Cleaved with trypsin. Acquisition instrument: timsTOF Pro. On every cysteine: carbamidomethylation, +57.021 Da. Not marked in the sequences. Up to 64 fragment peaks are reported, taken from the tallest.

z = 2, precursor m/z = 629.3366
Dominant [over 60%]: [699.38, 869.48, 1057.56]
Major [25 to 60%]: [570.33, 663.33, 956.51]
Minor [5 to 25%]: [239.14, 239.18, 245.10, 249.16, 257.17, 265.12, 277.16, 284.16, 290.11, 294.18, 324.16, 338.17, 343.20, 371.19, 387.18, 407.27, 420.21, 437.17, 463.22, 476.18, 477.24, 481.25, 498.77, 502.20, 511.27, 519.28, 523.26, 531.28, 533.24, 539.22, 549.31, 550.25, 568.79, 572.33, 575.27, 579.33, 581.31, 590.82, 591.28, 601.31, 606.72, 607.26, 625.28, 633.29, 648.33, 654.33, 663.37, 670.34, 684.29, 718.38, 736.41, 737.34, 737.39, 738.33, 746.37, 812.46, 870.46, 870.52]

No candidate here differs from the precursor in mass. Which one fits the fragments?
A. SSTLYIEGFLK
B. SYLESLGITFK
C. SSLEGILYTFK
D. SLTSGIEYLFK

D, i.e. SLTSGIEYLFK. Matched b and y ions stand at 1 for A, 1 for B, 1 for C and 7 for D.

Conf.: firm
Matched peaks: 699.38 = y5, 869.48 = y7, 1057.56 = y9, 956.51 = y8, 570.33 = y4, 812.46 = y6, 294.18 = y2, 284.16 = b3-H2O, 463.22 = GIEY internal, 371.19 = b4-H2O, 277.16 = y2-NH3, 519.28 = IEYL internal, 670.34 = b7-H2O